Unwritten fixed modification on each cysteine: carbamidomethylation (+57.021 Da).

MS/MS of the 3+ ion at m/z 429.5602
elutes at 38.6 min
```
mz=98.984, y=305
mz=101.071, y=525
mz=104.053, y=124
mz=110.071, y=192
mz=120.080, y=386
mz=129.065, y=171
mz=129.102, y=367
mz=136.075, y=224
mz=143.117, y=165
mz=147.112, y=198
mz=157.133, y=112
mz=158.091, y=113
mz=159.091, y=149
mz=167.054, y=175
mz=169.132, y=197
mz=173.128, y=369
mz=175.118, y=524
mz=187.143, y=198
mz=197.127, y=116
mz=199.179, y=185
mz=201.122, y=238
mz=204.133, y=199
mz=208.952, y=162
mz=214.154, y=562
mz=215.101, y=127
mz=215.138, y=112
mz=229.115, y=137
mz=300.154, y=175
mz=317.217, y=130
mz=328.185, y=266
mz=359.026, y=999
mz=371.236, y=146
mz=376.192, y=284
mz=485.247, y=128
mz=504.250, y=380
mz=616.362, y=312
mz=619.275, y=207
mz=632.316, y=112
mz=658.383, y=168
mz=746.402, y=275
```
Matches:
  VDLIVGADGANSR (very strong)
Elemental formula: C53H91N17O20 | Monoisotopic mass: 1285.6626 Da | Mass error: -3.0 ppm | Explained intensity: 19% | Cleavages seen: 6 of 12 | Source protein: Geranylgeranyl diphosphate reductase, chloroplastic (PTTT1_LOCUS1495, A0A8J9T4A5) | Position in protein: 91-103 | Precursor neutral mass: 1285.659 Da | Residues whose order the peaks leave open: V1-D2, I4-A7, G9-A10, N11-S12
Matched peaks:
  158.091 y1-NH3
  175.118 y1
  215.101 b2
  328.185 b3
  376.192 y3
  504.250 y5
  619.275 y6

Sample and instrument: Sample from Phaeodactylum tricornutum. The sample: material: cells. Proteins were proteolysed with trypsin. The spectra were recorded on Q Exactive Plus.